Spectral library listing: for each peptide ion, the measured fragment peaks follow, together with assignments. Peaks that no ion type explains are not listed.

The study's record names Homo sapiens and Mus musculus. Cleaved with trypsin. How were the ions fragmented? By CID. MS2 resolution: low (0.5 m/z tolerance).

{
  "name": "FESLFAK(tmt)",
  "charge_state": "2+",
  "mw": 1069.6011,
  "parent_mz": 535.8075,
  "msms": [[249.09, 6, "a2"], [277.12, 24, "b2"], [346.08, 4, "b3-H2O"], [364.23, 15, "b3"], [376.29, 59, "y1"], [377.33, 2, "y1+i"], [447.27, 98, "y2"], [448.15, 8, "y2+i"], [459.25, 54, "b4-H2O"], [460.19, 4, "b4-H2O+i"], [477.33, 26, "b4"], [526.86, 44, "precursor-H2O^2"], [594.42, 100, "y3"], [595.34, 10, "y3+i"], [606.27, 26, "b5-H2O"], [607.12, 2, "b5-H2O+i"], [624.33, 35, "b5"], [625.49, 3, "b5+i"], [677.30, 17, "b6-H2O"], [678.48, 2, "b6-H2O+i"], [695.32, 19, "b6"], [707.40, 17, "y4"], [794.52, 38, "y5"], [795.57, 4, "y5+i"]]
}
Estimated confidence: 99%

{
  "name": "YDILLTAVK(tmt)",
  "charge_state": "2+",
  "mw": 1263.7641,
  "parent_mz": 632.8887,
  "msms": [[376.31, 71, "y1"], [392.17, 10, "b3"], [475.34, 100, "y2"], [494.08, 25, "y7^2"], [505.36, 10, "b4"], [546.45, 35, "y3"], [618.48, 73, "b5"], [647.36, 74, "y4"], [701.35, 7, "b6-H2O"], [719.37, 12, "b6"], [760.47, 20, "y5"], [772.37, 29, "b7-H2O"], [790.39, 60, "b7"], [871.40, 10, "b8-H2O"], [873.49, 9, "y6"], [889.40, 32, "b8"]]
}
Estimated confidence: 99%

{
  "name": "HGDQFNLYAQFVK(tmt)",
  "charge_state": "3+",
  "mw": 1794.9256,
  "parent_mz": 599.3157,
  "msms": [[376.35, 62, "y1"], [406.76, 3, "b7^2"], [475.41, 63, "y2"], [476.42, 13, "y2+i"], [488.25, 29, "b8^2"], [523.68, 25, "b9^2"], [587.95, 17, "b10^2"], [622.49, 29, "y3"], [623.54, 6, "y3+i"], [661.28, 100, "b11^2"], [702.13, 8, "b12-H2O^2"], [711.01, 75, "b12^2"], [750.54, 7, "y4"], [975.37, 26, "b8"], [1046.50, 6, "b9"]]
}
Estimated confidence: 99%

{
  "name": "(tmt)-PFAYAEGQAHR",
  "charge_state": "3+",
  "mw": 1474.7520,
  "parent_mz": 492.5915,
  "msms": [[175.07, 15, "y1"], [284.76, 16, "y5^2"], [312.13, 19, "y2"], [349.31, 20, "y6^2"], [383.35, 41, "y3"], [384.73, 32, "y7^2"], [390.32, 16, "b5^2"], [454.62, 6, "b6^2"], [466.25, 16, "y8^2"], [483.18, 15, "b7^2"], [486.67, 31, "precursor-H2O^3"], [511.24, 33, "y4"], [545.35, 71, "b3"], [568.35, 76, "y5"], [582.86, 11, "b9^2"], [651.57, 14, "b10^2"], [697.24, 41, "y6"], [698.24, 8, "y6+i"], [708.57, 100, "b4"], [768.27, 18, "y7"], [779.35, 46, "b5"], [908.43, 20, "b6"], [909.56, 5, "b6+i"]]
}
Estimated confidence: 99%